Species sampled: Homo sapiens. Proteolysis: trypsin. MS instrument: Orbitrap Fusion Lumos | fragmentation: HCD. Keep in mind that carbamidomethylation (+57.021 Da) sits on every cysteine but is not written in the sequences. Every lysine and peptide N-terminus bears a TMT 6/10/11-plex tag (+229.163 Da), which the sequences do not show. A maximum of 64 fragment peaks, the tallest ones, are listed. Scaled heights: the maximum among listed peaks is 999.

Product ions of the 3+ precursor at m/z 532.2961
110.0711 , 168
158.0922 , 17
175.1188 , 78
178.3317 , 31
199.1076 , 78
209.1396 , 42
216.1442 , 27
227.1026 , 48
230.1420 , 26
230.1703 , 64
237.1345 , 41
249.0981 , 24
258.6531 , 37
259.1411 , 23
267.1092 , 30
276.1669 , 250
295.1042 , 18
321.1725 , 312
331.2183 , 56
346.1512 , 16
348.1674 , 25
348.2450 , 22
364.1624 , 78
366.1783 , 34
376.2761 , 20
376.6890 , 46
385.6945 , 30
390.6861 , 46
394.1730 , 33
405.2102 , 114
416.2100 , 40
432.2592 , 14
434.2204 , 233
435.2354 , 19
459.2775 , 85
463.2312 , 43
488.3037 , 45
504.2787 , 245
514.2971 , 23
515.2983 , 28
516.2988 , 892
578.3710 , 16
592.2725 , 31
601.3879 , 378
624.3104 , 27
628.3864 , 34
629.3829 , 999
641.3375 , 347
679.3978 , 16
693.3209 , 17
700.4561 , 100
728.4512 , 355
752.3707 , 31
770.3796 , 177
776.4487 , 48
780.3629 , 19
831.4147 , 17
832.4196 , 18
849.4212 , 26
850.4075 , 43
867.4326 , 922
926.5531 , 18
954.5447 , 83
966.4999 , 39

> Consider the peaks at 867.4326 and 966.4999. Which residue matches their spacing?
Between the peaks lies a gap of 99.0673, matching valine (V), for which the residue mass is 99.0684.

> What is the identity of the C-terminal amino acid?
It is arginine (R).

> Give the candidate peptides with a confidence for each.
TQGLVPEHVETR
Chance of being right: 99%

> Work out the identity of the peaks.
- imm H, 110.0711
- y1-NH3+, 158.0922
- y1+, 175.1188
- internal PE-CO, 199.1076
- internal HV-CO, 209.1396
- internal PE, 227.1026
- tag ion, 230.1703
- internal HV, 237.1345
- internal EH-H2O, 249.0981
- y2-NH3+, 259.1411
- internal EH, 267.1092
- y2+, 276.1669
- y5++, 321.1725
- b1+, 331.2183
- internal PEH-H2O, 346.1512
- internal EHV-H2O, 348.1674
- internal PEH, 364.1624
- internal EHV, 366.1783
- y6-H2O++, 376.6890
- y6++, 385.6945
- y3+, 405.2102
- y7++, 434.2204
- b2+, 459.2775
- internal VPEH, 463.2312
- a3+, 488.3037
- y4+, 504.2787
- b3+, 516.2988
- internal PEHVE, 592.2725
- a4+, 601.3879
- y5-NH3+, 624.3104
- b4+, 629.3829
- y5+, 641.3375
- internal PEHVET, 693.3209
- a5+, 700.4561
- b5+, 728.4512
- y6-H2O+, 752.3707
- y6+, 770.3796
- y7-H2O+, 849.4212
- y7-NH3+, 850.4075
- y7+, 867.4326
- a7+, 926.5531
- b7+, 954.5447
- y8+, 966.4999

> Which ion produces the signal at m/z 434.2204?
The peak at m/z 434.2204 is assigned to y7++, which represents the last 7 residues (PEHVETR), charge 2+.

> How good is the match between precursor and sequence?
The m/z should be 532.2965 in theory, so the error is -0.8 ppm.

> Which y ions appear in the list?
y1, y2, y3, y4, y5, y6, y7 and y8.